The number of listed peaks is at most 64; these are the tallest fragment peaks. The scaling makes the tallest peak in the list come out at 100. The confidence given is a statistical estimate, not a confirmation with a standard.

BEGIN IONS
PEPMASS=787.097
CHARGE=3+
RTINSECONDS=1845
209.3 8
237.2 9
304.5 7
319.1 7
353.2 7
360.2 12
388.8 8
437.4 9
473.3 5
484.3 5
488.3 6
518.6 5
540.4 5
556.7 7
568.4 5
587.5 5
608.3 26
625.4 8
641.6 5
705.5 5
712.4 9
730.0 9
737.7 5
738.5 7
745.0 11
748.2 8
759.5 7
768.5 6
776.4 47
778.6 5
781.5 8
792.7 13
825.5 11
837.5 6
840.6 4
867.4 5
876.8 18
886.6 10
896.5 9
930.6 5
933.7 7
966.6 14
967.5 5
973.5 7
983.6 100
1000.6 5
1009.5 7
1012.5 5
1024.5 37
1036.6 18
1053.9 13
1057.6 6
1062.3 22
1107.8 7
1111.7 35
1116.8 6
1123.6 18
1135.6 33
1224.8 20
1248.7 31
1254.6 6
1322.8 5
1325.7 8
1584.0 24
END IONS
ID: HVQENPAPYVIKPLGEVQNVK, confident
Modified residues: none; Molecular formula: C107H171N29O31; Explained intensity: 65%; Bond coverage: 15 of 20; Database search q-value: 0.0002; Precursor neutral mass: 2358.269 Da
Ion assignments:
| m/z | ion |
|---|---|
| 209.3 | a2+ |
| 237.2 | b2+ |
| 353.2 | b6++ |
| 360.2 | y3+ |
| 388.8 | b7++ |
| 437.4 | b8++ |
| 488.3 | y4+ |
| 556.7 | y10++ |
| 568.4 | b10++ |
| 587.5 | y5+ |
| 608.3 | b5+ |
| 776.4 | b7+ |
| 781.5 | parent-H2O+++ |
| 792.7 | y14++ |
| 876.8 | y16++ |
| 886.6 | y8+ |
| 933.7 | y17++ |
| 966.6 | y9-NH3+ |
| 967.5 | y9-NH3+ isotope |
| 983.6 | y9+ |
| 1000.6 | b18++ |
| 1036.6 | b9+ |
| 1057.6 | b19++ |
| 1062.3 | y19++ |
| 1111.7 | y10+ or y20++ |
| 1135.6 | b10+ |
| 1224.8 | y11+ |
| 1248.7 | b11+ |
| 1584.0 | y14+ |

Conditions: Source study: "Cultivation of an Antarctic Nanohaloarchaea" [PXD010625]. Sample conditions: run type: fraction series; organism: Candidatus Nanohaloarchaeum antarcticus with Halorubrum lacusprofundi (enrichment co-culture); material: cells (whole cell protein extract); extract: SDS-PAGE gel slice, in-gel trypsin digest; fraction: gel slice below 52 kDa. Protein cleavage by trypsin. Instrument: Orbitrap Fusion Lumos. The fragment scans are low resolution (about ±0.5 m/z).